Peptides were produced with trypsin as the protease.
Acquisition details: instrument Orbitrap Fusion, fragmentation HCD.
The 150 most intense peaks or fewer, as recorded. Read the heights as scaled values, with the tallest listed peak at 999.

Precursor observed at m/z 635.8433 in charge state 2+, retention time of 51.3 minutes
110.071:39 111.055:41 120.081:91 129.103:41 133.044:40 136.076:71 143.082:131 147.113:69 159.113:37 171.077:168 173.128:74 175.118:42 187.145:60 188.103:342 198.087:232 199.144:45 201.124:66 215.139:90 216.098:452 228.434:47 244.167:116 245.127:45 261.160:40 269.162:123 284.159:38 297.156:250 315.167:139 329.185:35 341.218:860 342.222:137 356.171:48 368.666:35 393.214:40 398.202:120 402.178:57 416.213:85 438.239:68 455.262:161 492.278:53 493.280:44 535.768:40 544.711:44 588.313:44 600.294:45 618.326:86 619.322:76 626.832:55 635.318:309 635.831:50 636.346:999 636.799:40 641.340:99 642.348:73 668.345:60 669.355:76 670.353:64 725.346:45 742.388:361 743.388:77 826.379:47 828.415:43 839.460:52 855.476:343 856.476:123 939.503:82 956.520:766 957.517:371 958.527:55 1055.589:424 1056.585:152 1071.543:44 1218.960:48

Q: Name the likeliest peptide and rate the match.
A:
* NTVTLTWNPPK 99%

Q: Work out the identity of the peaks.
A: y1-H2O = 129.103 | y1 = 147.113 | internal TV-CO = 173.128 | internal TL-CO = 187.145 | a2 = 188.103 | b2-H2O = 198.087 | internal TV = 201.124 | internal TL = 215.139 | b2 = 216.098 | y2 = 244.167 | b3-H2O = 297.156 | b3 = 315.167 | y3 = 341.218 | y3 isotope = 342.222 | b4-H2O = 398.202 | internal TWN = 402.178 | b4 = 416.213 | y4-NH3 = 438.239 | y4 = 455.262 | p-H2O++ = 626.832 | y5 = 641.340 | y5 isotope = 642.348 | y6 = 742.388 | y6 isotope = 743.388 | y7 = 855.476 | y7 isotope = 856.476 | y8 = 956.520 | y8 isotope = 957.517 | y8 2nd isotope = 958.527 | y9 = 1055.589 | y9 isotope = 1056.585

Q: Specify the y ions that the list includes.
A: y1, y2, y3, y4, y5, y6, y7, y8 and y9.

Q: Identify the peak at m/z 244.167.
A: m/z 244.167 is assigned as y2, that is, the last 2 residues (PK), charge 1+.